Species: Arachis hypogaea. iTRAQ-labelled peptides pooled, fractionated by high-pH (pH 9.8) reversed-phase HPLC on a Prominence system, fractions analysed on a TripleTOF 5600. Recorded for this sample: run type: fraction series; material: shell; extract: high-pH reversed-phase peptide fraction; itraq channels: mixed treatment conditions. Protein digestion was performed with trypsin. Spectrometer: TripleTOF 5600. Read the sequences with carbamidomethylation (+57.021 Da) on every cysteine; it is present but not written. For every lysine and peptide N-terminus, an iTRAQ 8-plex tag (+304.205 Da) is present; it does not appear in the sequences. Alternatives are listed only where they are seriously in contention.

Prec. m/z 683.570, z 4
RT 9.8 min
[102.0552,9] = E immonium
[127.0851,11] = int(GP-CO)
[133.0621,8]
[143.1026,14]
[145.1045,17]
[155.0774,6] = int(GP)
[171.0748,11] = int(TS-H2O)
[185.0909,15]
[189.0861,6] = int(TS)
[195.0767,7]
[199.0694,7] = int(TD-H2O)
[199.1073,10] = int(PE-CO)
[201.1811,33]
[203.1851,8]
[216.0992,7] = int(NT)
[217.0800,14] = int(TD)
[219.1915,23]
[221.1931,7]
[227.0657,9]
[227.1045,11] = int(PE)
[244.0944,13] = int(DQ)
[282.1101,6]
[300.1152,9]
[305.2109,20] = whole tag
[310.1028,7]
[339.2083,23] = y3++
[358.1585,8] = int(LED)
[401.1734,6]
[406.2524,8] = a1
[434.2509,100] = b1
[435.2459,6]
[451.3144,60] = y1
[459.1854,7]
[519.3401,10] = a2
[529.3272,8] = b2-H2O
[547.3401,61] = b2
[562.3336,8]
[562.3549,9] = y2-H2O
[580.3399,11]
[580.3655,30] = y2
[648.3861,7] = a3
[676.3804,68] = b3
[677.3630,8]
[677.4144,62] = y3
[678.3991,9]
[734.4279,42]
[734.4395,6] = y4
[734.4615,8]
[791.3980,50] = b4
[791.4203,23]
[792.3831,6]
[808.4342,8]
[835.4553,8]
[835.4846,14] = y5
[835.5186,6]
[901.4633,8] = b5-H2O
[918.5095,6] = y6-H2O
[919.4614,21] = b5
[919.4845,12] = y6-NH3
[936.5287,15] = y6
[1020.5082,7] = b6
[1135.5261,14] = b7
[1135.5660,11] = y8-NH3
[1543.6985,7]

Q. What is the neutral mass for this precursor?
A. 2730.251 Da. Working: subtract the proton mass 1.00728 from the m/z, then multiply by 4.

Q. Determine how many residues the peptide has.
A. Residues: 20.

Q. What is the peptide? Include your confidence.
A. ELEDQTDAGNTTSETTGPEK [0.99]

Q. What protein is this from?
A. Uncharacterized protein (Ahy_A10g047953, A0A445B3X4), residues 261 to 280.

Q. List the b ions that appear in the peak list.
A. b1, b2, b3, b4, b5, b6 and b7.

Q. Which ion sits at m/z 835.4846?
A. Peak at m/z 835.4846, assigned y5: the last 5 residues (TGPEK), charge 1+.

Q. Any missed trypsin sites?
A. No missed sites.